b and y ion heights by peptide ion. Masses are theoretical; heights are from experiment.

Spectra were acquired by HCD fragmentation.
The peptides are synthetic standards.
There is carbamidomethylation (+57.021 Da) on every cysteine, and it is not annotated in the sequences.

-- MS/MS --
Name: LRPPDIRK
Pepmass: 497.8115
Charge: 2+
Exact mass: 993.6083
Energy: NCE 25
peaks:
	147.113 | 30 y1+
	270.192 | 140 b2+
	363.219 | 20 y6++
	416.298 | 880 y3+
	424.759 | 70 b7++
	579.325 | 1000 b5+
	725.430 | 210 y6+

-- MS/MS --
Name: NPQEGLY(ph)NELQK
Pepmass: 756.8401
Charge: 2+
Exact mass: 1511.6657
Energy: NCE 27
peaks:
	147.113 | 100 y1+
	212.103 | 60 b2+
	275.171 | 100 y2+
	340.162 | 190 b3+
	388.255 | 70 y3+
	469.204 | 220 b4+
	494.231 | 10 y7++
	517.298 | 30 y4+
	522.742 | 60 y8++
	526.226 | 40 b5+
	587.263 | 20 y9++
	631.341 | 110 y5+
	639.310 | 50 b6+
	651.292 | 140 y10++
	699.819 | 1000 y11++
	874.371 | 290 y6+
	882.339 | 30 b7+
	987.455 | 90 y7+
	996.382 | 20 b8+
	1044.476 | 650 y8+
	1125.425 | 50 b9+
	1173.519 | 280 y9+
	1238.509 | 40 b10+
	1301.577 | 20 y10+
	1366.568 | 20 b11+

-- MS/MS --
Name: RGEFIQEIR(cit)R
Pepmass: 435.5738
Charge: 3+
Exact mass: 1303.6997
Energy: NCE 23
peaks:
	175.119 | 80 y1+
	223.148 | 20 y3++
	302.166 | 50 b5++
	332.204 | 70 y2+
	343.172 | 110 b3+
	351.698 | 50 y5++
	366.195 | 30 b6++
	430.717 | 20 b7++
	445.288 | 190 y3+
	490.241 | 1000 b4+
	574.331 | 420 y4+
	603.325 | 450 b5+
	702.389 | 290 y5+
	731.383 | 80 b6+
	860.426 | 40 b7+

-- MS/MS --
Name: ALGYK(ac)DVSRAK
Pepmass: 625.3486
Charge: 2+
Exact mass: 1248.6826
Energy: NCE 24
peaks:
	147.113 | 50 y1+
	185.128 | 120 b2+
	218.150 | 40 y2+
	242.150 | 90 b3+
	374.251 | 30 y3+
	405.213 | 40 b4+
	423.246 | 60 y7++
	461.283 | 100 y4+
	504.777 | 180 y8++
	516.777 | 40 b9++
	533.288 | 1000 y9++
	552.296 | 40 b10++
	560.352 | 90 y5+
	575.319 | 50 b5+
	589.830 | 200 y10++
	675.378 | 250 y6+
	690.346 | 70 b6+
	789.414 | 20 b7+
	845.484 | 230 y7+
	1008.547 | 30 y8+
	1032.547 | 40 b9+
	1065.569 | 270 y9+
	1103.584 | 60 b10+

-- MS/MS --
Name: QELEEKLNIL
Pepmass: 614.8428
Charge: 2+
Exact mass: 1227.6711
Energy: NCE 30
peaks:
	132.102 | 816 y1+
	245.186 | 612 y2+
	258.108 | 1000 b2+
	359.229 | 122 y3+
	371.193 | 531 b3+
	472.313 | 204 y4+
	492.753 | 122 b8++
	549.295 | 204 b9++
	600.408 | 388 y5+
	629.278 | 224 b5+
	729.451 | 653 y6+
	858.493 | 714 y7+
	870.457 | 143 b7+
	971.577 | 898 y8+
	984.500 | 408 b8+

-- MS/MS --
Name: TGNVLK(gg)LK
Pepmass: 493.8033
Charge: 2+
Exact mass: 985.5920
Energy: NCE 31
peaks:
	147.113 | 240 y1+
	159.076 | 230 b2+
	260.197 | 150 y2+
	273.119 | 440 b3+
	372.188 | 160 b4+
	414.769 | 20 y6++
	443.279 | 10 y7++
	485.272 | 120 b5+
	502.335 | 480 y3+
	615.419 | 1000 y4+
	714.487 | 330 y5+
	727.410 | 30 b6+
	828.530 | 230 y6+
	840.494 | 30 b7+
	885.552 | 140 y7+

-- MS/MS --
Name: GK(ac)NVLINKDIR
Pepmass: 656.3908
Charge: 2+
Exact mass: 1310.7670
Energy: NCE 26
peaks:
	175.119 | 60 y1+
	228.134 | 230 b2+
	288.203 | 1000 y2+
	342.177 | 190 b3+
	403.230 | 40 y3+
	441.246 | 200 b4+
	485.806 | 10 y8++
	531.325 | 20 y4+
	554.330 | 90 b5+
	627.880 | 30 y10++
	645.368 | 210 y5+
	667.414 | 50 b6+
	758.452 | 270 y6+
	871.536 | 390 y7+
	970.604 | 130 y8+
	1024.579 | 660 b9+
	1084.647 | 260 y9+
	1137.663 | 20 b10+